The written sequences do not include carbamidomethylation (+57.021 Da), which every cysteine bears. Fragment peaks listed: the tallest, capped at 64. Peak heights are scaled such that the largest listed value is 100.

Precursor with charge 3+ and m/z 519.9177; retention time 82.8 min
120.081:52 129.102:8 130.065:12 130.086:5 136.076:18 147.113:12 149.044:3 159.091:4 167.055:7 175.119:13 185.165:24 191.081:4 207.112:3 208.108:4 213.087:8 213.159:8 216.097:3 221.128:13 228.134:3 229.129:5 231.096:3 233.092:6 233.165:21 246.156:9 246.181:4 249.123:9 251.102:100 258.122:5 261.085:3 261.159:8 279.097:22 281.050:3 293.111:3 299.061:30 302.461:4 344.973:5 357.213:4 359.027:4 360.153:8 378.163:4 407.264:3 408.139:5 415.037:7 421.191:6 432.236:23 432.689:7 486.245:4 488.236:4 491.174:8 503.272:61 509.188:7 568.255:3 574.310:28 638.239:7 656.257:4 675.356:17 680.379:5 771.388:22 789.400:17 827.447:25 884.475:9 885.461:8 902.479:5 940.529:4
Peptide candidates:
#1 DYETFLNTAAWAR (99%)
Calculated monoisotopic mass: 1556.7260 Da; Mass error: +3.4 ppm; Bond coverage: 11 of 12; Observed mass: 1556.731 Da
Identified fragments: 251.102 a2; 503.272 y4; 120.081 imm. F; 574.310 y5; 432.236 y3; 279.097 b2; 771.388 y7-H2O; 233.165 int FL-CO; 136.076 imm. Y; 789.400 y7; 675.356 y6; 175.119 y1; 221.128 int TF-CO; 246.156 y2; 249.123 int TF; 884.475 y8-H2O; 491.174 b4-H2O; 360.153 int ETF-H2O; 261.159 int FL; 213.087 int ET-H2O; 885.461 y8-NH3; 509.188 b4; 902.479 y8; 408.139 b3; 258.122 int AW; 229.129 y2-NH3; 656.257 b5; 208.108 y3-NH3^2+; 159.091 imm. W; 378.163 int ETF; 486.245 y4-NH3; 231.096 int ET; 293.111 int YE; 261.085 b2-H2O; 216.097 int NT; 228.134 int LN

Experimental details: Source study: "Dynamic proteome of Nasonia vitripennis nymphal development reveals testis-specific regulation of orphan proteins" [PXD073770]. Origin (species): Nasonia vitripennis. Proteins were digested with trypsin. Run on Q Exactive HF.